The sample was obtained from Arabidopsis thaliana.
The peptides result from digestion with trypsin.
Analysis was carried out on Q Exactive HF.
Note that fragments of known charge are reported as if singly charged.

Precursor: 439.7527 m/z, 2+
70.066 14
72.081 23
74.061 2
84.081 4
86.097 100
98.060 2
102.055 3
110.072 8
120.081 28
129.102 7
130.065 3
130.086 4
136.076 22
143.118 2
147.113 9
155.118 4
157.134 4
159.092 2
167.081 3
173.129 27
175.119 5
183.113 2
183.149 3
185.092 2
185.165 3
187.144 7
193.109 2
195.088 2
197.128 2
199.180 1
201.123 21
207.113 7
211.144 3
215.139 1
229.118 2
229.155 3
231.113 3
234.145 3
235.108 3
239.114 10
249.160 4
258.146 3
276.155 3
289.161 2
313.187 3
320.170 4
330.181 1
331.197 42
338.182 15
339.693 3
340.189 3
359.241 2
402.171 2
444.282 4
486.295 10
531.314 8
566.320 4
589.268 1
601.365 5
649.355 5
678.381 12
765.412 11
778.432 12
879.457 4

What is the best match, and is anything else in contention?
LSFSLPSK, 0.99

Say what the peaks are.
70.066,P immonium
84.081,K-NH3 immonium
86.097,L/I immonium
120.081,F immonium
129.102,y_1-H2O
130.086,y_1-NH3
147.113,y_1
167.081,internal-PS-H2O
173.129,a_2
183.113,b_2-H2O
183.149,internal-LP-CO
185.092,internal-PS
201.123,b_2
207.113,internal-SF-CO
211.144,internal-LP
234.145,y_2
235.108,internal-SF
313.187,y_3-H2O
330.181,b_3-H2O
331.197,y_3
339.693,y_6++
444.282,y_4
531.314,y_5
678.381,y_6
765.412,y_7

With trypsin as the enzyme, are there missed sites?
No missed cleavages.